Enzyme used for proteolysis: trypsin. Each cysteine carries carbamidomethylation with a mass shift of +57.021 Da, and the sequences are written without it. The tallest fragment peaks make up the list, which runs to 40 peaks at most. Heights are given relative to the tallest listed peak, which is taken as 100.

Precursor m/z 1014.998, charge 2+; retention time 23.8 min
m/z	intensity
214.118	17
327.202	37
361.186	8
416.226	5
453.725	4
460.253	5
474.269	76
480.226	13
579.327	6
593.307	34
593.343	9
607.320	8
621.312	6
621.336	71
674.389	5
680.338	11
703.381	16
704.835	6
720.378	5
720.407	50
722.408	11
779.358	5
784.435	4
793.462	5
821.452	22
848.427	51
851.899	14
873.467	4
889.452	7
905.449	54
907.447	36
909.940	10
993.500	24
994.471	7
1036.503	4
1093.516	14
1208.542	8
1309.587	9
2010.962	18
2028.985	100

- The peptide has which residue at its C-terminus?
  Arginine, symbol R.

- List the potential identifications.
  #1 NVIFFVTDGMGPASLSM[Oxidation]AR: 99%

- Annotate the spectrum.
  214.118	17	b(2)
327.202	37	b(3)
361.186	8	?
416.226	5	y(4)-CH4SO
453.725	4	?
460.253	5	?
474.269	76	b(4)
480.226	13	y(4)
579.327	6	?
593.307	34	y(5)
593.343	9	a(5)
607.320	8	?
621.312	6	?
621.336	71	b(5)
674.389	5	?
680.338	11	y(6)
703.381	16	b(6)-NH3
704.835	6	y(14)^2
720.378	5	?
720.407	50	b(6)
722.408	11	?
779.358	5	?
784.435	4	y(8)-CH4SO
793.462	5	a(7)
821.452	22	b(7)
848.427	51	y(8)
851.899	14	y(16)^2
873.467	4	?
889.452	7	?
905.449	54	y(9)
907.447	36	?
909.940	10	?
993.500	24	b(9)
994.471	7	?
1036.503	4	y(10)
1093.516	14	y(11)
1208.542	8	y(12)
1309.587	9	y(13)
2010.962	18	?
2028.985	100	p

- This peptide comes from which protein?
  Repressible alkaline phosphatase (PHO8, P11491), residues 68 to 86.

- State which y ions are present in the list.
  y4, y5, y6, y8, y9, y10, y11, y12, y13, y14 and y16.

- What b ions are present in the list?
  b2, b3, b4, b5, b6, b7 and b9.

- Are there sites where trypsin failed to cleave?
  None were missed.